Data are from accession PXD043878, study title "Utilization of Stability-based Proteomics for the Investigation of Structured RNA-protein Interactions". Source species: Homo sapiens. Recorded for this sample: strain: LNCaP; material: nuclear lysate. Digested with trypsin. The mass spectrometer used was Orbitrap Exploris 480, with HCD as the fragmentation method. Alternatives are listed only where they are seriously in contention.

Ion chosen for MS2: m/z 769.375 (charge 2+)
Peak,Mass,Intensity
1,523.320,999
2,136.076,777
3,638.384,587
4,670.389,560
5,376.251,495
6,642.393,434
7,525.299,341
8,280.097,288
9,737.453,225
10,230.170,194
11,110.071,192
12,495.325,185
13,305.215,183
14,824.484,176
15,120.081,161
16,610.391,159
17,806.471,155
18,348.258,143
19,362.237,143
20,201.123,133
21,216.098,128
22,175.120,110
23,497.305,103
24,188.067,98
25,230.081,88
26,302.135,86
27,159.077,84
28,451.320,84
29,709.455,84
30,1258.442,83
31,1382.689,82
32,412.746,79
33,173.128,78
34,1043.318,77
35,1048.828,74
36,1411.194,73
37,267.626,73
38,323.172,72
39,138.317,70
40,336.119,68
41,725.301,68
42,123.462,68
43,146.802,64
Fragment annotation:
136.076	immonium Y
216.098	y2-CH4SO+
280.097	y2+
302.135	int(SVD)
305.215	whole tag
336.119	int(DGY)
362.237	b1+
497.305	a2+
525.299	b2+
610.391	a3+
638.384	b3+
709.455	a4+
737.453	b4+
806.471	b5-H2O+
824.484	b5+
Proposed sequence: (+304.21)-GYLVSVDGYM(+15.99)N
How sure: 0.99
Other contenders: -
Mods: a TMTpro tag on the N-terminus and oxidation on M10
Elemental formula: C62[13C]7H105N13[15N]2O22S
Calculated monoisotopic mass: 1536.7455 Da
Cleavages seen: 6 of 10
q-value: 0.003
Protein: Small nuclear ribonucleoprotein F (SNRPF, P62306)
Location: 31-41
Species: Homo sapiens
Cleavage: one end was not made by the enzyme
Order taken from the database: V6-Y9, M10-N11